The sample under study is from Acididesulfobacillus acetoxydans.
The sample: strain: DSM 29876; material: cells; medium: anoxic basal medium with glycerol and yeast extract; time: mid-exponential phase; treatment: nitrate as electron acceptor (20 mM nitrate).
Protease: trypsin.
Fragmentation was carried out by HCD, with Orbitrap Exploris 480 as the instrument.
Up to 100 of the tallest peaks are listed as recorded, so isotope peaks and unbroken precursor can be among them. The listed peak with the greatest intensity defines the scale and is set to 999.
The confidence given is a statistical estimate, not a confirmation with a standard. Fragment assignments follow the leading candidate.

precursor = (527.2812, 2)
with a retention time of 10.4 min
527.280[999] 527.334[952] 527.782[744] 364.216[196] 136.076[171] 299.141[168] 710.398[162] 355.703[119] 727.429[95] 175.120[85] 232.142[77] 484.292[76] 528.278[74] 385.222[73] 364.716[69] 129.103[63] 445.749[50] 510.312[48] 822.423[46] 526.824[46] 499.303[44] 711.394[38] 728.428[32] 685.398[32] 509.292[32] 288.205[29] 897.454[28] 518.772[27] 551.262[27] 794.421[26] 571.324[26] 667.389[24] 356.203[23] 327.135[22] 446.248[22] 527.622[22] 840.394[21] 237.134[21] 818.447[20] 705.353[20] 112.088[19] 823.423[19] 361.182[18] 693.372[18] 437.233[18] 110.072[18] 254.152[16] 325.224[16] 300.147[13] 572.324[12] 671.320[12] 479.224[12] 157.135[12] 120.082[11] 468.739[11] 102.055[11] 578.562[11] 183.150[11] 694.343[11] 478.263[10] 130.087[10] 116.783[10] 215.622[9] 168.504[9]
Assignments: 102.055 (imm(E)), 112.088 (imm(R-17)), 136.076 (imm(Y)), 175.120 (y1), 232.142 (y2), 299.141 (a2), 300.147 (a2 M+1), 327.135 (b2), 355.703 (y6-17^2+), 356.203 (y6-17^2+ M+1), 361.182 (y3), 364.216 (y6^2+), 364.716 (y6^2+ M+1), 437.233 (y7-17^2+), 445.749 (y7^2+), 446.248 (y7^2+ M+1), 518.772 (precursor-17^2+), 527.280 (precursor^2+), 527.782 (precursor^2+ M+1), 693.372 (b5), 710.398 (y6-17), 727.429 (y6), 728.428 (y6 M+1), 794.421 (a6), 822.423 (b6), 823.423 (b6 M+1)
Matches:
1. YYPLREGR | confident, 98%
Modifications: none | Protein's organism: Acididesulfobacillus acetoxydans